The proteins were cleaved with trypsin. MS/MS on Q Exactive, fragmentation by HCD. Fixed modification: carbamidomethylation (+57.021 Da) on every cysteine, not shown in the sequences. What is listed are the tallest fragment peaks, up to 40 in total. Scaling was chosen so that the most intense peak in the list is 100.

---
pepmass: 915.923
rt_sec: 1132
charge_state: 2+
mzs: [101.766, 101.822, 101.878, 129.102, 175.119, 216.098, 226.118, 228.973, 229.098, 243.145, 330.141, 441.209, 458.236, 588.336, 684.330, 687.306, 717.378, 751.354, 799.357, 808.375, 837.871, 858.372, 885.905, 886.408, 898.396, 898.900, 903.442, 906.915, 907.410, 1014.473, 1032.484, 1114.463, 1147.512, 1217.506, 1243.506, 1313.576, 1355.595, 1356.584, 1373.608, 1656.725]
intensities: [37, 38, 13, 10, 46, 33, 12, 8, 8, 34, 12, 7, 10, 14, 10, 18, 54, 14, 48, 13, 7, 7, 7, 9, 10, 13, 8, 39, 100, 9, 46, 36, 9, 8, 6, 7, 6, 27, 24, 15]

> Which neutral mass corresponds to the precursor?
(m/z − 1.00728) × 2 = 1829.831 Da.

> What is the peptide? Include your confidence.
SQNKPEDEADEWARR, high

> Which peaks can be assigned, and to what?
175.119: y1+
216.098: b2+
243.145: NK internal
330.141: b3+
441.209: b4-NH3+
458.236: b4+
588.336: y4+
684.330: b6+
687.306: y11++
717.378: y5+
751.354: y12++
799.357: b7+
808.375: y13++
886.408: y7-NH3+
903.442: y7+
906.915: precursor-H2O++
907.410: precursor-NH3++
1014.473: y8-H2O+
1032.484: y8+
1114.463: b10+
1147.512: y9+
1243.506: b11+
1355.595: y11-H2O+
1356.584: y11-NH3+
1373.608: y11+
1656.725: b14+

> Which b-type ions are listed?
b2, b3, b4, b6, b7, b10, b11 and b14.

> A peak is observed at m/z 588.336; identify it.
m/z 588.336 = y4+; the last 4 residues (WARR), charge 1+.